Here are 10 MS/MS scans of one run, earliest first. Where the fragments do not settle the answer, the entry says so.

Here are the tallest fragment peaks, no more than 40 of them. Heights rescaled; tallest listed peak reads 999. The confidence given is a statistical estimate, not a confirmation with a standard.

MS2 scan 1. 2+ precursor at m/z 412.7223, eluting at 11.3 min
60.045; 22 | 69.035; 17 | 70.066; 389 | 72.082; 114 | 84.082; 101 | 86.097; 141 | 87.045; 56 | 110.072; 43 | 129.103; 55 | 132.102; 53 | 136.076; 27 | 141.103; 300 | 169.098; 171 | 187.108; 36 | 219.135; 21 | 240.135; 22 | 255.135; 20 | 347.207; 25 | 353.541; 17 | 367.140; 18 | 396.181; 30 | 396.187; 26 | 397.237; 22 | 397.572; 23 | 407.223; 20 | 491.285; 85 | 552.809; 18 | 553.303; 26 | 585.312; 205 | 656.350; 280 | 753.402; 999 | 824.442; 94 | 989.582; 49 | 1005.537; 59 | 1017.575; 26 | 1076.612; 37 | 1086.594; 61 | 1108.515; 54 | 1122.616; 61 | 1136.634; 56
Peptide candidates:
- APAGARGGPA | fairly high
Peak identities:
- y2, 187.108
- y7, 585.312
- y8, 656.350
- y9, 753.402
- b2, 169.098
- b3, 240.135
- a2, 141.103
- p, 824.442
- imm(P), 70.066

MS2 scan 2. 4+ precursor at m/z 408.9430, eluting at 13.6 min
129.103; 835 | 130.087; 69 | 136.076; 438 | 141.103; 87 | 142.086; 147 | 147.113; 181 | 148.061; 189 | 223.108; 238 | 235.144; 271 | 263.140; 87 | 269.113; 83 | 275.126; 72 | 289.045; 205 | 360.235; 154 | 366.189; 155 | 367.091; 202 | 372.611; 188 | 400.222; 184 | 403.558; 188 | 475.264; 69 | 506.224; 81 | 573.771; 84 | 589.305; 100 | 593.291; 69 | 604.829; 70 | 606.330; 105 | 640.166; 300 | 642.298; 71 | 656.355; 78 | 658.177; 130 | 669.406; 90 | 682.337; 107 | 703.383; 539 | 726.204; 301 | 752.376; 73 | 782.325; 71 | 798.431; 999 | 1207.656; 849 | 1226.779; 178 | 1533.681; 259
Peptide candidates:
- VSYHHQEYNDGRK | high
Peak identities:
- y1, 147.113
- y3, 360.235
- y4, 475.264
- y5, 589.305
- y6, 752.376
- y9++, 573.771
- y10++, 642.298
- y12, 1533.681
- y1-H2O, 129.103
- y1-NH3, 130.087
- imm(Y), 136.076

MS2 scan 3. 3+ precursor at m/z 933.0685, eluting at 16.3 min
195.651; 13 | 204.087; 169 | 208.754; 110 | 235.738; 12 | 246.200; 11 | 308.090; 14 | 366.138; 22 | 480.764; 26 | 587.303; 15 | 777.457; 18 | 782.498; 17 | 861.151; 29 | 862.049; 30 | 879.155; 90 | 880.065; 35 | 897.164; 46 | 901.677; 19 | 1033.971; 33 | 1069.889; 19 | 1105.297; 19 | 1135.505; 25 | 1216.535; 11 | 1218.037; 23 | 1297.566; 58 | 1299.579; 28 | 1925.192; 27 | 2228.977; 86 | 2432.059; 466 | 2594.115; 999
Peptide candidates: unassigned

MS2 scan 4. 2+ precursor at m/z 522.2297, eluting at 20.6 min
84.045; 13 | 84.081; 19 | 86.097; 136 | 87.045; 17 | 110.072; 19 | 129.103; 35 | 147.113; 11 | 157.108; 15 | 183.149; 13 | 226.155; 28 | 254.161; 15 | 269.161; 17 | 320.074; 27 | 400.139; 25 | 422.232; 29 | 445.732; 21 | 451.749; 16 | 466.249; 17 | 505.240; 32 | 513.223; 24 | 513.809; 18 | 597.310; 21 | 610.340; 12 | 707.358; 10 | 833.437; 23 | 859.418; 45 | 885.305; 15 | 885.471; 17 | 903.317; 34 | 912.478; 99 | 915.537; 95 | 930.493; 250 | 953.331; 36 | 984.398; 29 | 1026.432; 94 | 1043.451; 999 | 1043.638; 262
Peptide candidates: unknown

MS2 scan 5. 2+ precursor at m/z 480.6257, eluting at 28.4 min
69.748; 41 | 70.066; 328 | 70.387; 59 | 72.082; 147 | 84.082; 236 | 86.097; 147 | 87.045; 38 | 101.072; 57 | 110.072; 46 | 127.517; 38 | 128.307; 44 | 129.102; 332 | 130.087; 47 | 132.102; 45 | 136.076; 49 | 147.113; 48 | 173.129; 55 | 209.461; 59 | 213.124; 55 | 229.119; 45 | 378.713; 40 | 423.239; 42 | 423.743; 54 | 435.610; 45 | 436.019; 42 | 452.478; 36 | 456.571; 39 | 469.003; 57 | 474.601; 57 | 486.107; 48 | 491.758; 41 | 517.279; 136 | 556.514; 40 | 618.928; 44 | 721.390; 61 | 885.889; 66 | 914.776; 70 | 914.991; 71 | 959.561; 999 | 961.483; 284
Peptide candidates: no peptide assigned

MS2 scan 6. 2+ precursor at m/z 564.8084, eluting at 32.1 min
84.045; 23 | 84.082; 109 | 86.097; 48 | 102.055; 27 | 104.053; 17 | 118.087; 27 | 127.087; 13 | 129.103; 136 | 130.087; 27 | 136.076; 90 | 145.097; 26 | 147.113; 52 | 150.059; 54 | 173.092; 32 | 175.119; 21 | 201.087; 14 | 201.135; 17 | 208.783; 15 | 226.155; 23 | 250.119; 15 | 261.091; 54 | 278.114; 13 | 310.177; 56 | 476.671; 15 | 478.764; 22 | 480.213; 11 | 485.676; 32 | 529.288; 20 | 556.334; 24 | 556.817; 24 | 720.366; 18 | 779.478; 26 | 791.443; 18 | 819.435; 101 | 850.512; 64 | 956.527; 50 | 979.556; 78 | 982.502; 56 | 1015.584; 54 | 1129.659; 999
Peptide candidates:
- ATYERVVYK | fairly high
Peak identities:
- y1, 147.113
- y2, 310.177
- y7, 956.527
- y7++, 478.764
- y8++, 529.288
- b2, 173.092
- b6, 720.366
- b7, 819.435
- b8, 982.502
- y1-H2O, 129.103
- y1-NH3, 130.087
- a2, 145.097
- a7, 791.443
- imm(E-H2O), 84.045
- imm(K-NH3), 84.082
- imm(E), 102.055
- imm(Y), 136.076

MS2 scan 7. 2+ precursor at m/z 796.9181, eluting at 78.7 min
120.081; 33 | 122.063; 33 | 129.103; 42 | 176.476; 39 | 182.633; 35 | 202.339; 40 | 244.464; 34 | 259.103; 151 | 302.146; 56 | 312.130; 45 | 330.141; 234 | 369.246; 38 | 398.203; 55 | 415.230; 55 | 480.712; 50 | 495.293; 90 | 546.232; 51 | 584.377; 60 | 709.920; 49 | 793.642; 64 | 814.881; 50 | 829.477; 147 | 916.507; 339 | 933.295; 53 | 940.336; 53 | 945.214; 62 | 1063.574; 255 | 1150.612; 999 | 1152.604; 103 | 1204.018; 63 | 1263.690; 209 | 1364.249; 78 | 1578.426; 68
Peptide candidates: unassigned

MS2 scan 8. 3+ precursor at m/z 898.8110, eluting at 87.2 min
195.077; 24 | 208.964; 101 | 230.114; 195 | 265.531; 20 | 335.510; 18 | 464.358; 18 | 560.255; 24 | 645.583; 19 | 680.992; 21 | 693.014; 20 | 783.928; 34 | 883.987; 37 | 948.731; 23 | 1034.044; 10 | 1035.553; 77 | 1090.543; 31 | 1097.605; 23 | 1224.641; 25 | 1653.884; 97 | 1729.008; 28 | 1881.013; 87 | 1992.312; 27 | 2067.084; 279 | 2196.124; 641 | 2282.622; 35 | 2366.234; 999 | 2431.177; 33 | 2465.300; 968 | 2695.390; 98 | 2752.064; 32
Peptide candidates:
- TQVGIEWNLSPVGRVTPKEWRNQ | fairly high
Peak identities:
- y13++, 783.928
- y14, 1653.884
- y15++, 883.987
- y16, 1881.013
- y17, 2067.084
- y17++, 1034.044
- y18, 2196.124
- y20, 2366.234
- y21, 2465.300
- b2, 230.114
- y21-NH3++, 1224.641

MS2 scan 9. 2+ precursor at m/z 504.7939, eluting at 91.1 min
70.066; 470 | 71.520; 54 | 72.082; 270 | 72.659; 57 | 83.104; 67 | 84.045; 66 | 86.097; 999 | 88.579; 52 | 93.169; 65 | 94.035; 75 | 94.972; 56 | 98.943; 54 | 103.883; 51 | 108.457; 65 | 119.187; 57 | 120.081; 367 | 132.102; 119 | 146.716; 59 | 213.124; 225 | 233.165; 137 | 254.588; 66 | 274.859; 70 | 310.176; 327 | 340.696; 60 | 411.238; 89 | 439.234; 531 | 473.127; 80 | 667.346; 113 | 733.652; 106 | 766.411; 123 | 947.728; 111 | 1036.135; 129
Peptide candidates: no reliable match

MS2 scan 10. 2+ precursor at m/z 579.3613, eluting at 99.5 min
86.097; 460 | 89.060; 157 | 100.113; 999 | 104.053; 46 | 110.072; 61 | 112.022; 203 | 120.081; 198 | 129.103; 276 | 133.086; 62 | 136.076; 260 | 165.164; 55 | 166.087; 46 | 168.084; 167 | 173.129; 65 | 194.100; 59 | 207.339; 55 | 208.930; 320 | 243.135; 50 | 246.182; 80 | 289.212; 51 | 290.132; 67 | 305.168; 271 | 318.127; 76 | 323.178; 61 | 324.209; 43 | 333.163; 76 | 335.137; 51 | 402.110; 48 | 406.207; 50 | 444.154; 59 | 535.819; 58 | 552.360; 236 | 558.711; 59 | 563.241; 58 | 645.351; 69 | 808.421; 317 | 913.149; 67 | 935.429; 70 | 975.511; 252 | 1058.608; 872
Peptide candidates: unidentified

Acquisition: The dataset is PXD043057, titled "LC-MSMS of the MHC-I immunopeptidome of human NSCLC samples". The sample comes from Homo sapiens. Recorded for this sample: material: lung tumor tissue; clinical group: non-small cell lung carcinoma; extract: MHC class I immunoprecipitation (W6/32), eluted peptides. Digestion enzyme: none used. The instrument was orbitrap.